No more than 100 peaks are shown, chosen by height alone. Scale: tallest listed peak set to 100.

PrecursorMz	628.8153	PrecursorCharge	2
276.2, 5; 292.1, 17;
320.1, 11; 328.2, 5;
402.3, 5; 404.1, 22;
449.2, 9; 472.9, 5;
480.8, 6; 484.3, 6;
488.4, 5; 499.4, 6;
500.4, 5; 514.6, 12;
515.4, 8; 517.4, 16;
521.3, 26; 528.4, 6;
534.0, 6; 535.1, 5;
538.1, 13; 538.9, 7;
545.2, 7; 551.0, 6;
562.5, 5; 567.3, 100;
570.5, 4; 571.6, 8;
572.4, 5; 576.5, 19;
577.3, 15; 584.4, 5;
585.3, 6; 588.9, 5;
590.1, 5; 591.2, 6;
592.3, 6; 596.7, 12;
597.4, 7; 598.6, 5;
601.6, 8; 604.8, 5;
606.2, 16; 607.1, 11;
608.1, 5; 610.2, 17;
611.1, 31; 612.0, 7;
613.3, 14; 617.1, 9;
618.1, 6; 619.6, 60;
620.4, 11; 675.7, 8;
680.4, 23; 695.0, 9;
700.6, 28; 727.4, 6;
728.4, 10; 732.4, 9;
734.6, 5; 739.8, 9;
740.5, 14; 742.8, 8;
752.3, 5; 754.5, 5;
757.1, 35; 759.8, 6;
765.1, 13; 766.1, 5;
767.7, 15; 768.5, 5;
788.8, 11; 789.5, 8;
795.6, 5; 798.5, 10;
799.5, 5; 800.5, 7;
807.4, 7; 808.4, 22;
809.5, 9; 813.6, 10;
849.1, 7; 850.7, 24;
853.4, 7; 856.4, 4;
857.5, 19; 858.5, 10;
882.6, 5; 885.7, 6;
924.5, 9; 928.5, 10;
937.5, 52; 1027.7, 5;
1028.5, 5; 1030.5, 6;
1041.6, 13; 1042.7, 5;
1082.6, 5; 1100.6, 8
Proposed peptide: (+57.02)-VYEQYIQTR, 85% / another sequence or form, 15%
Modified residues: carbamidomethylation on the N-terminus; Molecular formula: C56H85N15O18; Calculated mass: 1255.6197 Da; Precursor mass error: -2.9 ppm; Matched intensity: 25%; Cleavages seen: 7 of 8; Protein: Pyruvate carboxylase (pycA, A0A0H3JRU9); Position in protein: 984-992; Protein's organism: Staphylococcus aureus; Observed mass: 1255.616 Da; Order not shown by the fragments: T8-R9
Ion assignments: 276.2 = y2, 292.1 = a2, 320.1 = b2, 404.1 = y3, 449.2 = b3, 499.4 = y4-H2O, 517.4 = y4, 619.6 = precursor-H2O^2, 680.4 = y5, 740.5 = b5, 808.4 = y6, 809.5 = y6+i, 853.4 = b6, 937.5 = y7, 1100.6 = y8

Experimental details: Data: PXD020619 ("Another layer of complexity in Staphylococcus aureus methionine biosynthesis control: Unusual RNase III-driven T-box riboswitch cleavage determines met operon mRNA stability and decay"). Organism of origin: Staphylococcus aureus subsp. aureus str. Newman. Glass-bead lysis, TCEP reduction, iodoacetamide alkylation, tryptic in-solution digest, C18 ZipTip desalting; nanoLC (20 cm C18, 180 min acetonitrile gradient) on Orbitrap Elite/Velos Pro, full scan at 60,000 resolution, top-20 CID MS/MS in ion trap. Sample conditions: strain: Newman; material: cells; medium: chemically defined medium without methionine; treatment: methionine addition after methionine deprivation; dose: 10 mM methionine; time: 60 min after methionine addition; method: Orbitrap Elite, label-free. Protease for the digest: trypsin. How were the ions fragmented? By CID. Low-resolution MS/MS; allow 0.5 m/z on fragment masses.